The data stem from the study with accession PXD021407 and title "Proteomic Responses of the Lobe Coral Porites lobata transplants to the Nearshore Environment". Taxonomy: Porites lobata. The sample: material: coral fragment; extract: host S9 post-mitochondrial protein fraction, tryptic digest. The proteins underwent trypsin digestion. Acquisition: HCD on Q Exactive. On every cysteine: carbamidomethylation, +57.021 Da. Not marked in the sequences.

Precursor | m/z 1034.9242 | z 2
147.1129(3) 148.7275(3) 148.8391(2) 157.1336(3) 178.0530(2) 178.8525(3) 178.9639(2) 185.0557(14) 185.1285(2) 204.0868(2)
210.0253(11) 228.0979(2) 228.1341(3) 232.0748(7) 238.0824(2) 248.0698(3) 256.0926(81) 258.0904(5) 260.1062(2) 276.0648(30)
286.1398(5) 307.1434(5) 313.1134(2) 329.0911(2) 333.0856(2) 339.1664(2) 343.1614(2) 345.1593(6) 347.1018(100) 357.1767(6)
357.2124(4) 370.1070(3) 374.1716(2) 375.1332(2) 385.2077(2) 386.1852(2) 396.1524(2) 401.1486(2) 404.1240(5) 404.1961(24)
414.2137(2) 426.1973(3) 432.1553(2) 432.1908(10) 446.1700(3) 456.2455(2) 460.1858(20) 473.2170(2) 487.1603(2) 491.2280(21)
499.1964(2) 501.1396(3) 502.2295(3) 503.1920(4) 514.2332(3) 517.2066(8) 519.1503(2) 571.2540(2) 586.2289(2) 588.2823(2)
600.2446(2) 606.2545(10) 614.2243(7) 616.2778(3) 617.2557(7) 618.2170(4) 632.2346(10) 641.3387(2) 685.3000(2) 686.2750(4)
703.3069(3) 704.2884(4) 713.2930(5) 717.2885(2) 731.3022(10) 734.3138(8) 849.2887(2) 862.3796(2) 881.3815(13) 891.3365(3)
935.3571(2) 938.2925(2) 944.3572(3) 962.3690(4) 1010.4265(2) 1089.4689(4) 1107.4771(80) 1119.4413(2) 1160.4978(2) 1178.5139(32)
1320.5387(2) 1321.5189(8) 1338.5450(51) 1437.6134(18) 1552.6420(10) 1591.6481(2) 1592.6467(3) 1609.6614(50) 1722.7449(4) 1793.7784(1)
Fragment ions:
y1: 147.11
AI-CO internal: 157.13
AI internal: 185.13
CA internal: 232.07
a2: 248.07
PC internal: 258.09
VC internal: 260.11
b2: 276.06
IGD internal: 286.14
y2: 307.14
b3-H2O: 329.09
CAI internal: 345.16
b3: 347.10
AIGD internal: 357.18
PEF internal: 374.17
DVC internal: 375.13
IGDV internal: 385.21
y3-H2O: 386.19
y3: 404.20
GDVC internal: 432.16
a4: 432.19
DVCA internal: 446.17
b4: 460.19
y4-H2O: 473.22
y4: 491.23
b5-H2O: 499.20
PEFQ internal: 502.23
b5: 517.21
y5: 606.25
b6-H2O: 614.22
PEFQD internal: 617.26
b6: 632.23
a7: 703.31
PEFQDS internal: 704.29
b7-H2O: 713.29
y6-NH3: 717.29
b7: 731.30
y6: 734.31
y7: 881.38
b8: 891.34
b9-H2O: 944.36
b9: 962.37
y8: 1010.43
y9-H2O: 1089.47
y9: 1107.48
y10-H2O: 1160.50
y10: 1178.51
y11-H2O: 1320.54
y11-NH3: 1321.52
y11: 1338.55
y12: 1437.61
y13: 1552.64
y14-H2O: 1591.65
y14-NH3: 1592.65
y14: 1609.66
y15: 1722.74
y16: 1793.78
Proposed peptides:
* DCAIGDVCAPEFQDSPCK, almost certain
Precursor mass error: +0.1 ppm
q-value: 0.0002
Protein: Uncharacterized protein (PLOB_00026032, A0ABN8NRF9)
Protein positions: 75-92
Species: Porites lobata
Measured neutral mass: 2067.834 Da
Stretches of unproven order: D1-C2